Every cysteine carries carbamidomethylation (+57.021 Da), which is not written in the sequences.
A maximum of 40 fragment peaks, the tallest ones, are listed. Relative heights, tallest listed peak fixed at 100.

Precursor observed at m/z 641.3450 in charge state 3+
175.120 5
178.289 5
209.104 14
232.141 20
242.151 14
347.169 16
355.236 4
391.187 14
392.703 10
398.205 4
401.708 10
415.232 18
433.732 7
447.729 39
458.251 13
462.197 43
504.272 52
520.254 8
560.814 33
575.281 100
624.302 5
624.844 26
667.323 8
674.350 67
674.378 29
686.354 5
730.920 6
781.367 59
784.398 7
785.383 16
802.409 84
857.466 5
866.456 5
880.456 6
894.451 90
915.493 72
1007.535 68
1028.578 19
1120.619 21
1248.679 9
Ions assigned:
575.281 y5
894.451 b8
802.409 y7
915.493 y8
1007.535 b9
674.350 y6
781.367 b7
504.272 b9++
462.197 y4
447.729 b8++
560.814 b10++
674.378 b12++
624.844 b11++
1120.619 b10
232.141 y2
1028.578 y9
347.169 y3
785.383 y7-NH3
391.187 b7++
242.151 int. LQ
209.104 b2
458.251 y8++
392.703 y7-H2O++
401.708 y7++
1248.679 b11
520.254 b5
667.323 b6
784.398 y7-H2O
730.920 b13++
866.456 a8
686.354 int. PDVFNI
857.466 y15++
175.120 y1
355.236 int. LLQ
Potential peptides:
1) AHPDVFNILLQVLDDGR, 99%
Chemical formula: C86H136N24O26
Theoretical neutral mass: 1921.0058 Da
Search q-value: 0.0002
Organism: Escherichia coli
Measured neutral mass: 1921.013 Da

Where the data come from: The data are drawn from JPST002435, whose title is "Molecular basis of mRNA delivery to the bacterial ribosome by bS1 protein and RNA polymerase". Species sampled: Escherichia coli. Recorded for this sample: fraction: peptide SEC fraction 8. Enzyme used for proteolysis: trypsin. Acquisition details: instrument Orbitrap Fusion Lumos, fragmentation HCD.